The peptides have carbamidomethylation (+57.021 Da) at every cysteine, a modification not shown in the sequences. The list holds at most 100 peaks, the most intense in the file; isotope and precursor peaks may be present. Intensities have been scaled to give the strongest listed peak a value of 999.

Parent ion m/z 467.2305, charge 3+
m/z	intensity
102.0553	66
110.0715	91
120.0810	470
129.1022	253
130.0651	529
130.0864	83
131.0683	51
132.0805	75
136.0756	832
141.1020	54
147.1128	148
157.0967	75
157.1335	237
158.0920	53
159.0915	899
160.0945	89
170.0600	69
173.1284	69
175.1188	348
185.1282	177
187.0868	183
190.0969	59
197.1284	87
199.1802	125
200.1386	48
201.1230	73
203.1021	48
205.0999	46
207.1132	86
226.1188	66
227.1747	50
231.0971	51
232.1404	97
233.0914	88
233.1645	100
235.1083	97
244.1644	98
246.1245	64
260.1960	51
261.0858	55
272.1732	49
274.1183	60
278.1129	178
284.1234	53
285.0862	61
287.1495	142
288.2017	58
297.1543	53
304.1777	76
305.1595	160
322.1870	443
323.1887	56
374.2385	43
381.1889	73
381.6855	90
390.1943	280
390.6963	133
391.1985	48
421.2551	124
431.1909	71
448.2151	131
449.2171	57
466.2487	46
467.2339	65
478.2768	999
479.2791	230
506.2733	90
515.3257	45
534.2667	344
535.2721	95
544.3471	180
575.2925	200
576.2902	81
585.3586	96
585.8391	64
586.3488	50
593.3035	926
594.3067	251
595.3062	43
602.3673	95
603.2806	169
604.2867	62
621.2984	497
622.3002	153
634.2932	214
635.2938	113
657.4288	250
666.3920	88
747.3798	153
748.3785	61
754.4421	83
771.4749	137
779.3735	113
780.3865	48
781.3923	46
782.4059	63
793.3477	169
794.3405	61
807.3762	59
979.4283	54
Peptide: FRTESWDGVFR
Confidence: 99%
Modifications: none
Precursor error: +1.2 ppm
Bonds covered: 8 of 10
Neutral mass: 1398.670 Da
Order not fixed by the main ion series: F1-R2, T3-E4
Annotated peaks:
- E immonium, 102.0553
- F immonium, 120.0810
- internal-GV-CO, 129.1022
- internal-GV, 157.0967
- y1-NH3, 158.0920
- W immonium, 159.0915
- W immonium 13C, 160.0945
- y1, 175.1188
- internal-TE-CO, 203.1021
- internal-TE, 231.0971
- internal-SW-CO, 246.1245
- internal-SW, 274.1183
- b2-NH3, 287.1495
- y5^2, 297.1543
- b2, 304.1777
- y2-NH3, 305.1595
- y2, 322.1870
- y2 13C, 323.1887
- y6-H2O^2, 381.1889
- y6-NH3^2, 381.6855
- y6^2, 390.1943
- y6^2 13C, 390.6963
- y6^2 13C2, 391.1985
- y3, 421.2551
- y4, 478.2768
- y4 13C, 479.2791
- a4, 506.2733
- b4, 534.2667
- b4 13C, 535.2721
- y5-H2O, 575.2925
- y5, 593.3035
- y5 13C, 594.3067
- y5 13C2, 595.3062
- b5, 621.2984
- b5 13C, 622.3002
- b6, 807.3762
- b8, 979.4283

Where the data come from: The sample was sourced from Nasonia vitripennis. The proteins underwent trypsin digestion. MS/MS acquired on Q Exactive HF.